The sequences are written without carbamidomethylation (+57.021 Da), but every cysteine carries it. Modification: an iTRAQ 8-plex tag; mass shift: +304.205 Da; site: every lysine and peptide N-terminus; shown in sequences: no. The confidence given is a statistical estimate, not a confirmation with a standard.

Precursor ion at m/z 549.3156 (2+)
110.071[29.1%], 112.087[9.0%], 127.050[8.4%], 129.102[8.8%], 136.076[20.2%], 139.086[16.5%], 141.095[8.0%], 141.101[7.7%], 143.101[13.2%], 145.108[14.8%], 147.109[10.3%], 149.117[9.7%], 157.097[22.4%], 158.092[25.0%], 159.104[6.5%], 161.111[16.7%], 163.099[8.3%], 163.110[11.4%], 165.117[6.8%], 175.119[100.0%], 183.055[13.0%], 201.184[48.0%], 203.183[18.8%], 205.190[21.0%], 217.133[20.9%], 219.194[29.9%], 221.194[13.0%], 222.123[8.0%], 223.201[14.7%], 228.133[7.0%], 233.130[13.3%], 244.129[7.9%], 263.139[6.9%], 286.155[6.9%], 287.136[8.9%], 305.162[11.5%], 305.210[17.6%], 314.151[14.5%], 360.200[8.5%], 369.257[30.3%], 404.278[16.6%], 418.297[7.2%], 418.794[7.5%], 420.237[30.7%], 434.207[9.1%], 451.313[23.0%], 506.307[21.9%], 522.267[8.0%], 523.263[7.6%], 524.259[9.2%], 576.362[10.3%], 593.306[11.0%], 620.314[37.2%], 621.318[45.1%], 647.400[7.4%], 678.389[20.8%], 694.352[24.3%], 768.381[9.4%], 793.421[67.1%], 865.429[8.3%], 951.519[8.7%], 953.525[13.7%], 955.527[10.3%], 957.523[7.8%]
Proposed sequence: VTAAFER
How sure: high
Molecular formula: C42[13C]7H80N13[15N]O14 | Precursor mass error: -1.6 ppm | Bond coverage: 5 of 6 | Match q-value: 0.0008 | Protein match: Coatomer subunit epsilon (COPIepsilon, B7FUJ7) | Location: 278-284 | Species: Phaeodactylum tricornutum
Fragment ions:
112.09 Imm-R-NH3
158.09 y1-NH3
175.12 y1
244.13 TAA internal
286.16 y2-H2O
287.14 y2-NH3
305.21 cleaved tag
404.28 b1
434.21 y3-NH3
522.27 y4
576.36 b3
593.31 y5
647.40 b4
694.35 y6

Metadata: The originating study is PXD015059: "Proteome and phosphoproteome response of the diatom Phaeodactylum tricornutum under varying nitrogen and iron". Sample from Phaeodactylum tricornutum. Recorded for this sample: material: cells. The proteins had been digested by trypsin. Data were collected on LTQ Orbitrap Velos.